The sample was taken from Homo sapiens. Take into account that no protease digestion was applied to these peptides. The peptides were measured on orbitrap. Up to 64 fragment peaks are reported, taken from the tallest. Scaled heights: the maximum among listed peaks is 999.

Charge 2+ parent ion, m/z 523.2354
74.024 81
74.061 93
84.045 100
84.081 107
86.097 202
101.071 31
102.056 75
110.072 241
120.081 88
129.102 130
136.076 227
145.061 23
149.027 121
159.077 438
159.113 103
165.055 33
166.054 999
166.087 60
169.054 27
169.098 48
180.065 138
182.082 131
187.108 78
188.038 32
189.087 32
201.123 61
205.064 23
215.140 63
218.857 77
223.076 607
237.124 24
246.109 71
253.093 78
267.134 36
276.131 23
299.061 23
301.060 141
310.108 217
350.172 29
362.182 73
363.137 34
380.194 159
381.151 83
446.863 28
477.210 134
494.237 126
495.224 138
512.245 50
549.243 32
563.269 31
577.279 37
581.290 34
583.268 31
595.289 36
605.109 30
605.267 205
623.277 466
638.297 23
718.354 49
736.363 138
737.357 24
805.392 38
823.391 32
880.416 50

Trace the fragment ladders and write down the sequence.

At charge 2+, a precursor m/z of 523.2354 gives a neutral mass of 1044.456 Da.

Beginning at water plus a proton (19.018), read the y ions from the C-terminus:
y1 166.054: +147.036 = M(+15.99)
y2 223.076: +57.022 = G
y3 310.108: +87.032 = S
What is left from the last y ion to MH+: 735.36 = an unread stretch

b ladder from the N-terminus, baseline proton = 1.007:
b(n) 380.194: +379.187 = an unread stretch
b(n) 495.224: +115.030 = D
b(n) 623.277: +128.053 = Q
b(n) 736.363: +113.086 = L/I
b(n) 823.391: +87.028 = S
b(n) 880.416: +57.025 = G
Difference between MH+ less water and the last b ion: 147.04 = M(+15.99)

That gives <379.187>DQLSGM[+15.9949]; these steps do not settle the rest. L = Leu or Ile.

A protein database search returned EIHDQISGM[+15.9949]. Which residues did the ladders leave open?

379.187 Da is EIH, whose residues add up to 379.186.
The peptide's calculated mass is 1044.455 Da.

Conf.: confident, 99%
Labelled peaks: 84.045 [immonium E-H2O] | 86.097 [immonium L/I] | 101.071 [immonium Q] | 102.056 [a1] | 110.072 [immonium H] | 145.061 [int(SG)] | 159.077 [y2-CH4SO] | 166.054 [y1] | 201.123 [int(IS)] | 205.064 [y2-H2O] | 215.140 [a2] | 223.076 [y2] | 246.109 [y3-CH4SO] | 253.093 [int(HD)] | 310.108 [y3] | 362.182 [b3-H2O] | 380.194 [b3] | 381.151 [int(HDQ)] | 477.210 [b4-H2O] | 494.237 [int(IHDQ)] | 495.224 [b4] | 595.289 [a5] | 605.267 [b5-H2O] | 623.277 [b5] | 718.354 [b6-H2O] | 736.363 [b6] | 805.392 [b7-H2O] | 823.391 [b7] | 880.416 [b8]